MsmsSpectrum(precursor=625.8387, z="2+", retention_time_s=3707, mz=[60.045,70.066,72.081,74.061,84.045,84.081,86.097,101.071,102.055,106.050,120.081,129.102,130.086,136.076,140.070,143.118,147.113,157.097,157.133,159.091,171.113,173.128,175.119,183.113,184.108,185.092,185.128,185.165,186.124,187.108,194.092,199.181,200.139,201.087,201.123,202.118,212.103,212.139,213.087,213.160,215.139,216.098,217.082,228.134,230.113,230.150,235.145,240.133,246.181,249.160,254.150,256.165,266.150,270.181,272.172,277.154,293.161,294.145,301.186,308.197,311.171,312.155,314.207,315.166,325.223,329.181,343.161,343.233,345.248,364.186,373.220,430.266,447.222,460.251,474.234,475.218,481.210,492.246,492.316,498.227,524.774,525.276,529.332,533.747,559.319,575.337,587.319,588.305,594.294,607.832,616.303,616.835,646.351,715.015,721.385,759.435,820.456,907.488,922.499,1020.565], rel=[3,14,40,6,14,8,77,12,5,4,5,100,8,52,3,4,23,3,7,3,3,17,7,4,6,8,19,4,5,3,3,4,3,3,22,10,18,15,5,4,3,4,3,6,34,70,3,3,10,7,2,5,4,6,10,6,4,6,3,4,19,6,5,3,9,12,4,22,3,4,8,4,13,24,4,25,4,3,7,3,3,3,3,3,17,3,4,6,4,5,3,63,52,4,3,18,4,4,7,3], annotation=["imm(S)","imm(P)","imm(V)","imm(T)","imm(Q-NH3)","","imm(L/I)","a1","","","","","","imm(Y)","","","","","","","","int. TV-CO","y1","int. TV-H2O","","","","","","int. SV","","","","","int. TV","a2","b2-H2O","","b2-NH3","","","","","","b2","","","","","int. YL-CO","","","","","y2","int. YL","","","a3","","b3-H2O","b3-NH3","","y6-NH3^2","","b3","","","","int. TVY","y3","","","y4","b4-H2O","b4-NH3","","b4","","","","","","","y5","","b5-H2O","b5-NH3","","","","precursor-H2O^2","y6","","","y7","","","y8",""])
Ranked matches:
  QTVYLSVSTPR, probability 0.99
Chemical formula: C55H91N15O18
Theoretical neutral mass: 1249.6667 Da
Backbone bonds with an ion: 9 of 10
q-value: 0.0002
Taxon: Cryptococcus neoformans
Residues whose order the peaks leave open: Q1-T2
Looks chimeric with: TKLSVNDFVVK [z=2] - y1 147.113, b2 230.150, y2 246.181, b3 343.233, y3 345.248, b4 430.266, y4 492.316, b5 529.332, y6 721.385, y7 820.456, y8 907.488, y9 1020.565

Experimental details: Taxonomy: Cryptococcus neoformans VNI. For digestion, trypsin was used. The mass spectrometer was Q Exactive HF.